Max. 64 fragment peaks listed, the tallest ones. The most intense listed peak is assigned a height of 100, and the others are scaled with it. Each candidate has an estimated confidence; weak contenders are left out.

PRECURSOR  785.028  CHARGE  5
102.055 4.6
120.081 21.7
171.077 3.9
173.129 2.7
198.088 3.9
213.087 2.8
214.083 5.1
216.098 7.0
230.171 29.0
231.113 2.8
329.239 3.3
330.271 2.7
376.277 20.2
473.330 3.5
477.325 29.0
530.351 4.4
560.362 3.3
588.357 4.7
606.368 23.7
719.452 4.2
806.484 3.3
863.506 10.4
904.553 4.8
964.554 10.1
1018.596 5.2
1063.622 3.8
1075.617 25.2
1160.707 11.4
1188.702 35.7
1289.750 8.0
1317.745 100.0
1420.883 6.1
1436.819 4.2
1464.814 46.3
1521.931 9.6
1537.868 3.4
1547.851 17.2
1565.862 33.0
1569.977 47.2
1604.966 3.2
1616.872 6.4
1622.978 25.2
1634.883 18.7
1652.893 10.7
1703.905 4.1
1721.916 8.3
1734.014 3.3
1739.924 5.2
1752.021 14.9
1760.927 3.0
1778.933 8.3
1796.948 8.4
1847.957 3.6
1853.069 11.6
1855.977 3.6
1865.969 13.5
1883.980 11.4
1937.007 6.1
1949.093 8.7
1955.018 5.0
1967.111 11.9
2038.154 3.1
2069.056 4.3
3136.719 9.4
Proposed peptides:
- [TMT6plex]-TK[TMT6plex]SENGLEFTSSGSANTETTK[TMT6plex]VTGSLETK[TMT6plex] (prob. 99%)
Elemental formula: C156[13C]16H286N38[15N]4O60
Intensity explained: 87%
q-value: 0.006
Source protein: Non-selective voltage-gated ion channel VDAC1 (VDAC1, P21796)
Location: 33-61
Neutral mass: 3920.104 Da
Annotated peaks: 376.28 (y1 +K[TMT6plex]), 477.33 (y2 +T), 606.37 (y3 +E), 719.45 (y4 +L), 806.48 (y5 +S), 863.51 (y6 +G), 964.55 (y7 +T), 1063.62 (y8 +V), 1420.88 (y9 +K[TMT6plex]), 1521.93 (y10 +T), 1622.98 (y11 +T), 1752.02 (y12 +E), 1853.07 (y13 +T), 1967.11 (y14 +N), 2038.15 (y15 +A), 904.55 (b4), 1018.60 (b5 +N), 1075.62 (b6 +G), 1188.70 (b7 +L), 1317.75 (b8 +E), 1464.81 (b9 +F), 1565.86 (b10 +T), 1652.89 (b11 +S), 1739.92 (b12 +S), 1796.95 (b13 +G), 1883.98 (b14 +S), 1955.02 (b15 +A), 2069.06 (b16 +N), 588.36 (y3-18), 1604.97 (y11-18), 1734.01 (y12-18), 1949.09 (y14-18), 1547.85 (b10-18), 1634.88 (b11-18), 1721.92 (b12-18), 1778.93 (b13-18), 1865.97 (b14-18), 1937.01 (b15-18), 1160.71 (a7), 1289.75 (a8), 1436.82 (a9), 1537.87 (a10), 1855.98 (a14), 198.09 (int(NT-18)), 216.10 (int(NT)), 560.36 (int(TTK[TMT6plex])), 102.06 (immonium E), 120.08 (immonium F), 230.17 (cleaved tag)

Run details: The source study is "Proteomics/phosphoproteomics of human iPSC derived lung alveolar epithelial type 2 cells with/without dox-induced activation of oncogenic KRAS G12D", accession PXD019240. Source species: Homo sapiens. The protease used was trypsin. The measurements were made on Q Exactive HF-X. Fragments with a clear isotope pattern were recalculated as singly charged ions.